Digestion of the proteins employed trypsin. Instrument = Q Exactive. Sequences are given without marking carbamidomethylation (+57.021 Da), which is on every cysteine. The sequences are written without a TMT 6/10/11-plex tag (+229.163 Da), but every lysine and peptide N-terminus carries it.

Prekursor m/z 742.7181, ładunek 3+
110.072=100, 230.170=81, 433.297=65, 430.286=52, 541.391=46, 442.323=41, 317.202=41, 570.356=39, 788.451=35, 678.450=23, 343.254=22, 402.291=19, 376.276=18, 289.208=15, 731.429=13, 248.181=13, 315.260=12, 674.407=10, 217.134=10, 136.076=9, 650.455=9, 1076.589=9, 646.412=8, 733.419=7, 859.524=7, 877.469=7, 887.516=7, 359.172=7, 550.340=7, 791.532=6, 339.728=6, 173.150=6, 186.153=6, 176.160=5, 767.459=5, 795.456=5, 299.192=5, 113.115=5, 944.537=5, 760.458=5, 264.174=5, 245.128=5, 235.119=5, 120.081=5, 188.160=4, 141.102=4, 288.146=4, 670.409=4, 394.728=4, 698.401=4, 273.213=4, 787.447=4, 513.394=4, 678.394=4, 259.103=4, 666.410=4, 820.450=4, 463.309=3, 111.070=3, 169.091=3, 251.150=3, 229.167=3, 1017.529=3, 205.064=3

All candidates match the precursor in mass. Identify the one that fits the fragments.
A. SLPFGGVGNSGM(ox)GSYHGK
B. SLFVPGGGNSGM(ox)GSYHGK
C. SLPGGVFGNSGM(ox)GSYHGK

A fits best.

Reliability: near certain, 99%
Annotated peaks: Imm-H = 110.072, tag ion = 230.170, y2+ = 433.297, b2+ = 430.286, b1+ = 317.202, y3+ = 570.356, b6+ = 788.451, a2+ = 402.291, y1+ = 376.276, a1+ = 289.208, b5+ = 731.429, b4+ = 674.407, internal PF-CO = 217.134, Imm-Y = 136.076, a4+ = 646.412, y4+ = 733.419, a7+ = 859.524, y6+ = 877.469, b7+ = 887.516, internal PFGG = 359.172, b8+ = 944.537, a6+ = 760.458, internal PF = 245.128, Imm-F = 120.081, internal GNS = 259.103, y5+ = 820.450, y8-CH4SO+ = 1017.529, internal GM(ox) = 205.064